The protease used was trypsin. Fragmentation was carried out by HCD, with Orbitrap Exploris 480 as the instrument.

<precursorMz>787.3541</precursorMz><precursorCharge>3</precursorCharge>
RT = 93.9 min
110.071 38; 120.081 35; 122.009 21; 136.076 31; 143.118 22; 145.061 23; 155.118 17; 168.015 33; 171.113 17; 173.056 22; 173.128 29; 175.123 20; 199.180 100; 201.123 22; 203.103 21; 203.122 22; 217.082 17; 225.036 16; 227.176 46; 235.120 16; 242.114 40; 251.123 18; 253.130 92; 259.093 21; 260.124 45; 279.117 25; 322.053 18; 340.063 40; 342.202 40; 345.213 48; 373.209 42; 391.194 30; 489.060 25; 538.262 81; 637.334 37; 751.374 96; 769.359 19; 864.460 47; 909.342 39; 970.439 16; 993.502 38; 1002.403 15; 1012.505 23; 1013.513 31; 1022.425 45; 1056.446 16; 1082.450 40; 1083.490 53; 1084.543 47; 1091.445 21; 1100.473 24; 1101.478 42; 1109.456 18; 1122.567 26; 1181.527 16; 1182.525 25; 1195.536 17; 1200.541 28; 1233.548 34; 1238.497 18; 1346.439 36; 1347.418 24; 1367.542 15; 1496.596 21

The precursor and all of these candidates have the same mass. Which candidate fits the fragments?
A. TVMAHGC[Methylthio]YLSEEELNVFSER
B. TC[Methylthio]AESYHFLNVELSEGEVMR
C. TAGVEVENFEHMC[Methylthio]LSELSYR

Candidate A.

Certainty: 99%
Fragment matches: 751.374: y6, 538.262: y4, 864.460: y7, 1022.425: b9, 909.342: b8, 110.071: immonium H, 993.502: y8, 637.334: y5, 120.081: immonium F, 136.076: immonium Y, 391.194: y3, 173.128: a2, 201.123: b2, 1091.445: b10-H2O, 1496.596: b13, 1109.456: b10, 1238.497: b11, 1367.542: b12